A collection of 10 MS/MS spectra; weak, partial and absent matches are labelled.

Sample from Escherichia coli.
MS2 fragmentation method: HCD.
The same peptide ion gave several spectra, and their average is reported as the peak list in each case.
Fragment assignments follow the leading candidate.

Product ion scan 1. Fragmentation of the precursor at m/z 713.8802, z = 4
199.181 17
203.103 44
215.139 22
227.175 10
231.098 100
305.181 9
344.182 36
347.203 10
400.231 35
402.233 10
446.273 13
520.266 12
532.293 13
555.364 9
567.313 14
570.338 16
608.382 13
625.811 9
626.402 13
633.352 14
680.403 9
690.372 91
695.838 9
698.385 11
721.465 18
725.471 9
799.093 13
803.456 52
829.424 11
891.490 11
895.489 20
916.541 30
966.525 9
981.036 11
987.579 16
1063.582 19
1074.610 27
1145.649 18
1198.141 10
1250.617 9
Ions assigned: 690.372 (y13-NH3 2+) | 400.231 (y4) | 215.139 (a2) | 570.338 (y6) | 799.093 (y22 3+) | 698.385 (y7) | 981.036 (y18 2+) | 1198.141 (y22 2+)
Candidates, best first: {"ELSQGTYLGHITRHMLGLFQGIPGAR": "60%", "anything else": "40%"}

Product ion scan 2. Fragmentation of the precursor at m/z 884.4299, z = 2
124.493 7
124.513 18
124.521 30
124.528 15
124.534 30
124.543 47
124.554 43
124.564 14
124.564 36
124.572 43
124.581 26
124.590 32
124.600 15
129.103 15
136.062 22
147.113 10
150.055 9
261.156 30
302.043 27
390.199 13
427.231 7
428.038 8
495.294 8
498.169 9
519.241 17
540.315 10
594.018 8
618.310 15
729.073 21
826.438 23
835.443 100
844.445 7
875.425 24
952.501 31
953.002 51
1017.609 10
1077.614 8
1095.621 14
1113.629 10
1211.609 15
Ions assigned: 835.443 (precursor-H3PO4 2+) | 261.156 (y3) | 875.425 (precursor-H2O 2+) | 519.241 (y5) | 129.103 (y1-H2O) | 618.310 (y6) | 390.199 (y4) | 147.113 (y1)
Candidates, best first: {"ERAS(+79.97)EISALIVEEGGK": "60%", "ERASEIS(+79.97)ALIVEEGGK": "30%"}
Same sequence; the site is what is uncertain.

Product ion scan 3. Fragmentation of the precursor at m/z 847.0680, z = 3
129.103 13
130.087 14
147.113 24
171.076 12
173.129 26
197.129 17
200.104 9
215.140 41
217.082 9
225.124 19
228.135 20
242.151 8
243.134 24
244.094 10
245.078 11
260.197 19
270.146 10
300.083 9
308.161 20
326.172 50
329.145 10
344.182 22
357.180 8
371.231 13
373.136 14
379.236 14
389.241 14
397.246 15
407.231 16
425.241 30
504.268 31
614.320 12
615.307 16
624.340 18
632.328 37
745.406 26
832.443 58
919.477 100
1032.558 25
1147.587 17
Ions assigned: 919.477 (y8) | 832.443 (y7) | 326.172 (b3-H2O) | 215.140 (a2) | 632.328 (y5) | 504.268 (y4) | 425.241 (b4-H2O) | 745.406 (y6) | 1032.558 (y9) | 243.134 (b2) | 147.113 (y1) | 344.182 (b3) | 228.135 (internal VQ) | 260.197 (y2) | 225.124 (b2-H2O) | 624.340 (b6-H2O) | 1147.587 (y10) | 130.087 (y1-NH3) | 389.241 (y3) | 373.136 (internal QDE) | 129.103 (y1-H2O) | 371.231 (y3-H2O) | 614.320 (y5-H2O) | 245.078 (internal DE) | 244.094 (internal QD) | 217.082 (internal TN(+0.98)) | 200.104 (internal QA) | 357.180 (internal IQD) | 242.151 (internal IQ)
Candidates, best first: {"ELTVQASTGTN(+0.98)SDSDLSSIQDEIK": "99%"}
Formula: C103H171N27O47

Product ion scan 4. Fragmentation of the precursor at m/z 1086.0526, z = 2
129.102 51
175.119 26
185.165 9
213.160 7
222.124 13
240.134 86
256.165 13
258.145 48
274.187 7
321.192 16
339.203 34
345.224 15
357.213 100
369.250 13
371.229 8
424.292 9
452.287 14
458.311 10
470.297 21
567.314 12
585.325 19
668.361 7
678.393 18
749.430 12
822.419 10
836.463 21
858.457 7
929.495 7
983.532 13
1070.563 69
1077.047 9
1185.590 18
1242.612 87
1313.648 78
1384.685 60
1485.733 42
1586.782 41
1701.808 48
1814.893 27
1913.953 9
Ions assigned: 357.213 (b3) | 1242.612 (y12) | 240.134 (b2-H2O) | 1313.648 (y13) | 1070.563 (y10) | 1384.685 (y14) | 258.145 (b2) | 1701.808 (y17) | 1485.733 (y15) | 1586.782 (y16) | 339.203 (b3-H2O) | 1814.893 (y18) | 175.119 (y1) | 836.463 (y8) | 470.297 (b4) | 585.325 (b5) | 1185.590 (y11) | 678.393 (y6) | 345.224 (y3) | 452.287 (b4-H2O) | 983.532 (y9) | 749.430 (y7) | 567.314 (b5-H2O) | 458.311 (y4) | 1077.047 (precursor-H2O 2+) | 185.165 (internal VI-CO) | 1913.953 (y19) | 668.361 (b6-H2O) | 858.457 (b8) | 274.187 (y2) | 929.495 (b9) | 213.160 (internal VI)
Candidates, best first: {"EKVIDTTAAGDSFSAGYLAVR": "99%"}
Formula: C95H151N25O33

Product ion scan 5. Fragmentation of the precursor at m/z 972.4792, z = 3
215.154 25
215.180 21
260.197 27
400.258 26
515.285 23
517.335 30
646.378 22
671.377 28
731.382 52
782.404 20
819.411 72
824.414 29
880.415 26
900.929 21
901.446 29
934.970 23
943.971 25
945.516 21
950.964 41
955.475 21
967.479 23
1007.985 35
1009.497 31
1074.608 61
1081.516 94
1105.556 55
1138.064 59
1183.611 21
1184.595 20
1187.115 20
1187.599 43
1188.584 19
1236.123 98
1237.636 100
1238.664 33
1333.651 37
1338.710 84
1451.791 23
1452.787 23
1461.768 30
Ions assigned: 1338.710 (y11) | 1074.608 (y9) | 1138.064 (y19-NH3 2+) | 517.335 (y4) | 260.197 (y2) | 880.415 (b9-NH3) | 1452.787 (y12 isotope) | 1451.791 (y12) | 646.378 (y5)
Candidates, best first: {"DPAKDPTATM(+15.99)YEQLTYSEVLEKELK": "90%"}
Formula: C128H203N29O46S

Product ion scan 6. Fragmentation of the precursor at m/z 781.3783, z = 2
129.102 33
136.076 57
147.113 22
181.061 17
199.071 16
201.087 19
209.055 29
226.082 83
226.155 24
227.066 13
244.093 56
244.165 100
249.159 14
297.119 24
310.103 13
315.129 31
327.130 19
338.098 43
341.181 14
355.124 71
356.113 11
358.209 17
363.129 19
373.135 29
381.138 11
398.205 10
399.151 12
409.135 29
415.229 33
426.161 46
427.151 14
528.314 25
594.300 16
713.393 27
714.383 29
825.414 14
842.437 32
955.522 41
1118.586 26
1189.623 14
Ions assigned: 244.165 (y2) | 226.082 (b2-H2O) | 355.124 (b3-H2O) | 136.076 (imm. Y) | 244.093 (b2) | 426.161 (b4-H2O) | 955.522 (y9) | 415.229 (y4) | 129.102 (y1-H2O) | 842.437 (y8) | 315.129 (internal NEA) | 714.383 (y7) | 373.135 (b3) | 1118.586 (y10) | 528.314 (y5) | 226.155 (y2-H2O) | 297.119 (internal NEA-H2O) | 147.113 (y1) | 201.087 (internal EA) | 358.209 (y3) | 341.181 (y3-NH3) | 825.414 (y8-NH3) | 1189.623 (y11) | 427.151 (b4-NH3) | 227.066 (b2-NH3) | 356.113 (b3-NH3) | 398.205 (y4-NH3)
Candidates, best first: {"ENEAYLQGQ(+0.98)LGNPK": "85%", "ENEAYLQ(+0.98)GQLGNPK": "15%"}
Same sequence; the site is what is uncertain.
Formula: C67H104N18O25

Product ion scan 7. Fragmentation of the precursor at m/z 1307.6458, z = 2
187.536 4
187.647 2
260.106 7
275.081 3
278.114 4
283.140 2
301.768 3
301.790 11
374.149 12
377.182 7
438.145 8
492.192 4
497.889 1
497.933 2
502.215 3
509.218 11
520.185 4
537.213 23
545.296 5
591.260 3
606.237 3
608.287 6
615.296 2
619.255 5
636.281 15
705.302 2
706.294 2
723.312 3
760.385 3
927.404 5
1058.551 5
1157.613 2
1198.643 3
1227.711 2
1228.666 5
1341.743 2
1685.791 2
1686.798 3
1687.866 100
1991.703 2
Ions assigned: 1058.551 (y11) | 545.296 (y5) | 1228.666 (y13) | 502.215 (b5) | 760.385 (y8) | 615.296 (b6) | 1157.613 (y12) | 1341.743 (y14)
Candidates, best first: {"DVTDAIESQN(+0.98)AQIAVGQLGGTPSVDK": "90%"}
Formula: C109H180N30O44

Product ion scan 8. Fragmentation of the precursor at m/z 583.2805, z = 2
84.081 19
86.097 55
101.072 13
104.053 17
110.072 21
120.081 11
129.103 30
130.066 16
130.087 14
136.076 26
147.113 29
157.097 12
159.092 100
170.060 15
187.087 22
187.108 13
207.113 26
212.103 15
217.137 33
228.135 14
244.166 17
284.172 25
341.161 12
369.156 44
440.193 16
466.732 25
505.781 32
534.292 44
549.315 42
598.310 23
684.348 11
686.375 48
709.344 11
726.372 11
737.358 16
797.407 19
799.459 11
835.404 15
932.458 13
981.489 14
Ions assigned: 159.092 (imm. W) | 369.156 (b3) | 129.103 (y1-H2O) | 147.113 (y1) | 284.172 (y2) | 598.310 (y4) | 110.072 (imm. H) | 84.081 (imm. K-NH3) | 797.407 (y6) | 440.193 (b4) | 130.087 (y1-NH3) | 101.072 (imm. Q) | 341.161 (a3) | 726.372 (y5) | 709.344 (y5-NH3)
Candidates, best first: {"E(-18.01)AWAQWQHK": "99%"}
Formula: C55H72N16O13

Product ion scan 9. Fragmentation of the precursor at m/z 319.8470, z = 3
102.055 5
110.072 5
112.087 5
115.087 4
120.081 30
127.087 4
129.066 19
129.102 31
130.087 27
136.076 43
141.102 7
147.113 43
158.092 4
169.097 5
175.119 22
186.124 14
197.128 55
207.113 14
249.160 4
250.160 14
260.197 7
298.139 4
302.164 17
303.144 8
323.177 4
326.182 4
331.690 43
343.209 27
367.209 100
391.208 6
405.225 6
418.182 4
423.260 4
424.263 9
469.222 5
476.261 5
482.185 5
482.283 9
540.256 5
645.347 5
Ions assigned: 367.209 (y6 2+) | 197.128 (a2) | 331.690 (y5 2+) | 136.076 (imm. Y) | 343.209 (y3) | 175.119 (y1) | 207.113 (b2-H2O) | 250.160 (y4 2+) | 482.283 (y4-NH3) | 141.102 (internal PA-CO) | 391.208 (internal AYR) | 169.097 (internal PA) | 645.347 (y5-NH3) | 112.087 (imm. R-NH3) | 323.177 (y5-NH3 2+) | 158.092 (y1-NH3) | 326.182 (y3-NH3)
Candidates, best first: {"E(-18.01)IAYRPAR": "99%"}
Formula: C43H68N14O11

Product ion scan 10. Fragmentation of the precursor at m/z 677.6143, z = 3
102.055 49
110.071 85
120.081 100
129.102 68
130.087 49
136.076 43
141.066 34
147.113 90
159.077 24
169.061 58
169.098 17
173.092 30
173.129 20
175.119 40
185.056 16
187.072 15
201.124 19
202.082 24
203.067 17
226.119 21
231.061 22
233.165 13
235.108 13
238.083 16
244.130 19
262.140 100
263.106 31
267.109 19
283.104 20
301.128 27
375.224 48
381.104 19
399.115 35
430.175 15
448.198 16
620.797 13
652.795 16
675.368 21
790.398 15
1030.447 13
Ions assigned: 120.081 (imm. F) | 262.140 (y2) | 147.113 (y1) | 110.071 (imm. H) | 129.102 (y1-H2O) | 169.061 (b2-H2O) | 102.055 (a1) | 130.087 (y1-NH3) | 375.224 (y3) | 136.076 (imm. Y) | 399.115 (b4-H2O) | 263.106 (internal DF) | 301.128 (internal YH) | 159.077 (a2) | 202.082 (internal SN) | 231.061 (internal N(+0.98)D) | 675.368 (y6) | 267.109 (internal HE) | 244.130 (y2-H2O) | 203.067 (internal DS) | 448.198 (internal FYH) | 185.056 (internal DS-H2O) | 652.795 (y11 2+) | 430.175 (internal YHE) | 187.072 (b2) | 790.398 (y7) | 235.108 (internal DF-CO) | 620.797 (y11-CH4SO 2+)
Candidates, best first: {"EGN(+0.98)DFYHEM(+15.99)TDSNVIDK": "90%"}
Formula: C85H123N21O35S